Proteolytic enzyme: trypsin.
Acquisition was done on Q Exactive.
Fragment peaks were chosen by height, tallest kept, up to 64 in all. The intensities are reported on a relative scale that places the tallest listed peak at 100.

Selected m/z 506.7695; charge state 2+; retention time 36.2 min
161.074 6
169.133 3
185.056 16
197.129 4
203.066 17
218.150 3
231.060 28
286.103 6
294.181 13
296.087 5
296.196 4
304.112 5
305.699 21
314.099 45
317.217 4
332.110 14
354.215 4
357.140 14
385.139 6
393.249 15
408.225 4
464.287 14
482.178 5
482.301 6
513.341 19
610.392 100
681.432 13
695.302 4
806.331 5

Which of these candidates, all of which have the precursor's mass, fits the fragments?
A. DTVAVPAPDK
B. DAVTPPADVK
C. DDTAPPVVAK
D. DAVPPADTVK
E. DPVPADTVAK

Best fit: C
Series b and y, matched ions: 0 for A, 0 for B, 8 for C, 0 for D and 2 for E.

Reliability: 0.99
Fragment ions: 218.150 y2 +AK, 317.217 y3 +V, 513.341 y5 +PV, 610.392 y6 +P, 305.699 y6²⁺, 681.432 y7 +A, 231.060 b2 +DD, 332.110 b3 +T, 314.099 b3-H2O, 385.139 b4-H2O, 203.066 a2, 304.112 a3, 169.133 PV-CO internal, 197.129 PV internal, 294.181 PPV internal, 296.196 PVV internal, 393.249 PPVV internal, 464.287 PPVVA internal